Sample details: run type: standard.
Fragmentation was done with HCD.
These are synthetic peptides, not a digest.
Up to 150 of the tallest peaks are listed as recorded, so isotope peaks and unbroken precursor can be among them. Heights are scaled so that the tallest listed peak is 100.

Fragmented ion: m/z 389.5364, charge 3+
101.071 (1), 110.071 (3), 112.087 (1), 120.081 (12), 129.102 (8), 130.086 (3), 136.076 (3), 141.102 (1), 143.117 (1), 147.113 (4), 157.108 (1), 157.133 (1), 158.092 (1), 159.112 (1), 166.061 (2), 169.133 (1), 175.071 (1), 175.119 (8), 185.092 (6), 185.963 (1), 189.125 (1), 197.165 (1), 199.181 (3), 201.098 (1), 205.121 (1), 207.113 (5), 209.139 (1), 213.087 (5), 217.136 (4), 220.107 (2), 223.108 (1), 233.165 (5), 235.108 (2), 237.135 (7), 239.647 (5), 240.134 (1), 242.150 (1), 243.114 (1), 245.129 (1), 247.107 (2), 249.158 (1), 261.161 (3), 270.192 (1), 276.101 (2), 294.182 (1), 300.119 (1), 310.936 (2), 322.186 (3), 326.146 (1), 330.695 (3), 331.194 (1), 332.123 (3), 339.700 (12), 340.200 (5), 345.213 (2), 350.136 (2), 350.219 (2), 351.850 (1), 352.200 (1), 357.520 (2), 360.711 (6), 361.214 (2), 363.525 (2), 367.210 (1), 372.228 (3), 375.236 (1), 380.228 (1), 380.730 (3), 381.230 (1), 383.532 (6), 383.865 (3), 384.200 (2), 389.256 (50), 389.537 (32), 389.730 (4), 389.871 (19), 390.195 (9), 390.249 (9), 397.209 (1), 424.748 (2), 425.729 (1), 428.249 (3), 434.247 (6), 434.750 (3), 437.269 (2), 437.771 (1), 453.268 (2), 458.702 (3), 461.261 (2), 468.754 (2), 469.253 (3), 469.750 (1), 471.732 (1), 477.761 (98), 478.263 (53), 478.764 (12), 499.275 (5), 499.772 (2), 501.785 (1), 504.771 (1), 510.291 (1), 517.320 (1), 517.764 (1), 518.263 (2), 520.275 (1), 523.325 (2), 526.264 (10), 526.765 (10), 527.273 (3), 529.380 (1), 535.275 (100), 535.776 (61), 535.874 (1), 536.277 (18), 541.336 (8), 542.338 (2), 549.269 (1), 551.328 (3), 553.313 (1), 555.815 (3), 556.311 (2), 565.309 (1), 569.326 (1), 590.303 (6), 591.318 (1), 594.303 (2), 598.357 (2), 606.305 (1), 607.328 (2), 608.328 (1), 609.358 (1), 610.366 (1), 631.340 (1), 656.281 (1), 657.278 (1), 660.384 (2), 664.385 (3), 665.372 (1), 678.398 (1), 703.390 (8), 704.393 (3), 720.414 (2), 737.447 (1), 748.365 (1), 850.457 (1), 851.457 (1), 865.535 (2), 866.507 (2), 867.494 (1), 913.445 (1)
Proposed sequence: PDSFLERFR (0.99)
Mods: none; Molecular formula: C53H79N15O15; Theoretical neutral mass: 1165.5880 Da; Error: -0.5 ppm; Matched intensity: 67%; Bond coverage: 8 of 8; Order taken from the database: none
Peak assignments:
ion	m/z
y1	175.119
y2	322.186
y3(2+)	239.647
y4	607.328
y5	720.414
y5(2+)	360.711
y6(2+)	434.247
y7(2+)	477.761
y8(2+)	535.275
b2	213.087
b3	300.119
y1-18	157.108
y1-17	158.092
y3-17	461.261
y4-17	590.303
y5-17	703.390
y5-17(2+)	352.200
y6-17	850.457
y6-17(2+)	425.729
y7-18(2+)	468.754
y7-17(2+)	469.253
y8-18(2+)	526.264
a2	185.092
p-18(3+)	383.532
p(3+)	389.537
internal-SF-28	207.113
internal-FL-28	233.165
internal-SF	235.108
internal-FL	261.161
internal-DSF-18	332.123
internal-DSF	350.136
imm(R-17)	112.087
imm(F)	120.081
y5(2+) 13C	361.214
p-18(3+) 13C	383.865
p-18(3+) 13C2	384.200
p(3+) 13C	389.871
y6(2+) 13C	434.750
y7(2+) 13C	478.263
y7(2+) 13C2	478.764
y8-18(2+) 13C	526.765
y8(2+) 13C	535.776
y8(2+) 13C2	536.277
y4 13C	608.328
y5-17 13C	704.393
y6-17 13C	851.457